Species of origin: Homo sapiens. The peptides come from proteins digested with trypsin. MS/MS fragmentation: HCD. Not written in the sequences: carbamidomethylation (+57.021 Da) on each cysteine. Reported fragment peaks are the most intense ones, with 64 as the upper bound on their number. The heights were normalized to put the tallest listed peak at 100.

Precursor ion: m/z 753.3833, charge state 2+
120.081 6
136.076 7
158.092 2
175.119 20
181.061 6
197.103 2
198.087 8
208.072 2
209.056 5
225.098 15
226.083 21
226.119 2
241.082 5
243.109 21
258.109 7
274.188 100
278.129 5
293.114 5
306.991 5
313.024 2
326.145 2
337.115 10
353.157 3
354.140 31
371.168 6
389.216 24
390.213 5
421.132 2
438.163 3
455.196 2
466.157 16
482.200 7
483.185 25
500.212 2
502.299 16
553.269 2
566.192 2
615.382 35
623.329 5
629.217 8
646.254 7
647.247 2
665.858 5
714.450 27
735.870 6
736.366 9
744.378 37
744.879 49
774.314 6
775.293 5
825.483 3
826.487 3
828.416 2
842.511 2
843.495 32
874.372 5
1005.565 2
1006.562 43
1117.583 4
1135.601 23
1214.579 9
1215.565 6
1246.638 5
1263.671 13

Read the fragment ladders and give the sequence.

From precursor m/z 753.3833 and charge 2+, the neutral mass comes to 1504.752 Da.

y series, C-terminal end first, starting from the mass of water plus a proton (19.018):
y1 175.119: +156.101 = R
y2 274.188: +99.069 = V
y3 389.216: +115.028 = D
y4 502.299: +113.083 = L/I
y5 615.382: +113.083 = L/I
y6 714.450: +99.068 = V
y7 843.495: +129.045 = possibly E
y8 1006.562: +163.067 = Y
y9 1135.601: +129.039 = E
y10 1263.671: +128.070 = Q
The last y ion falls 242.09 short of MH+, which corresponds to possibly N + Q

The b series goes from the N-terminus, and its starting value is a proton (1.007):
b2 243.109: +242.102 = possibly N + Q
b3 371.168: +128.059 = Q
b4 500.212: +129.044 = E

The steps fix <242.102>QEY<129.045>VLLDVR, where a mass stands for residues that they leave open. Mass does not tell L from I, so L stands for either.

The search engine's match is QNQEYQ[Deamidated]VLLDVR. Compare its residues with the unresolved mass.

242.102: QN, 242.102 by calculation
129.045: Q[Deamidated], 129.043 by calculation
Total: 1504.752 Da calculated, 1504.752 Da from the precursor.

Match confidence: confident
Ion assignments: [(175.119, "y1"), (274.188, "y2"), (389.216, "y3"), (502.299, "y4"), (615.382, "y5"), (714.450, "y6"), (843.495, "y7"), (1006.562, "y8"), (1135.601, "y9"), (1263.671, "y10"), (243.109, "b2"), (371.168, "b3"), (500.212, "b4"), (158.092, "y1-NH3"), (825.483, "y7-H2O"), (1117.583, "y9-H2O"), (1246.638, "y10-NH3"), (623.329, "y10-H2O++"), (225.098, "b2-H2O"), (226.083, "b2-NH3"), (353.157, "b3-H2O"), (354.140, "b3-NH3"), (482.200, "b4-H2O"), (483.185, "b4-NH3"), (646.254, "b5-NH3"), (774.314, "b6-H2O"), (775.293, "b6-NH3"), (1214.579, "b10-H2O"), (1215.565, "b10-NH3"), (744.378, "prec-H2O++"), (744.879, "prec-NH3++"), (258.109, "QE internal"), (293.114, "EY internal"), (136.076, "imm. Y")]